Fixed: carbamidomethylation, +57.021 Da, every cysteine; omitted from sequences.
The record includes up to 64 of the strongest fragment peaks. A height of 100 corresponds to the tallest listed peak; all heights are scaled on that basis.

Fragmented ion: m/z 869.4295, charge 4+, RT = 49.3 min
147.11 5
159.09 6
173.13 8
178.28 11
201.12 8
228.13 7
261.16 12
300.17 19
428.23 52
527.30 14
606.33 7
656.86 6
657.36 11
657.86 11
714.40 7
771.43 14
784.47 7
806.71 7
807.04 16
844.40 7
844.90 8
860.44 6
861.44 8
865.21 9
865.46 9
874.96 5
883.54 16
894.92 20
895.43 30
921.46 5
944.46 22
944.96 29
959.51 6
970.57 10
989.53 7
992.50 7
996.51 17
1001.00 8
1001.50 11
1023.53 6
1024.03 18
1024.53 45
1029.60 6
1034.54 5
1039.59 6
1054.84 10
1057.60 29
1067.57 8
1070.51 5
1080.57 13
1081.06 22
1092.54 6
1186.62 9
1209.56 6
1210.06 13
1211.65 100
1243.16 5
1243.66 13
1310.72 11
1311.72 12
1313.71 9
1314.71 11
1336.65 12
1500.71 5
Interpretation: VTISNRLVSSPCCIVTSTYGWTANMERIMK
Posterior probability: 90%
Mods: only the fixed ones
Precursor mass error: -1.1 ppm
Intensity explained: 35%
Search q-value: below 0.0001
Neutral mass: 3473.689 Da
Peak identities: 895.43 -> y15++ 13C | 944.96 -> y16++ 13C | 1057.60 -> b10+ | 944.46 -> y16++ | 894.92 -> y15++ | 807.04 -> y20+++ 13C | 883.54 -> b8+ | 1210.06 -> y20++ 13C | 1336.65 -> y11+ | 1001.50 -> y17++ 13C | 970.57 -> b9+ | 201.12 -> b2+ | 844.90 -> y14++ 13C | 1001.00 -> y17++ | 173.13 -> a2+ | 806.71 -> y20+++ | 992.50 -> y8+ | 784.47 -> b7+ | 844.40 -> y14++ | 1039.59 -> b10-H2O+ | 159.09 -> immonium W | 1209.56 -> y20++ | 1029.60 -> a10+ | 147.11 -> y1+ | 921.46 -> y7+

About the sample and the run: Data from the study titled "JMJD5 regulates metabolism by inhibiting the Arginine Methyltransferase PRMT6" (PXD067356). The study covers Homo sapiens and Mus musculus. The proteins underwent trypsin digestion. Peptides were fragmented with HCD and the spectra were recorded on Orbitrap Fusion Lumos.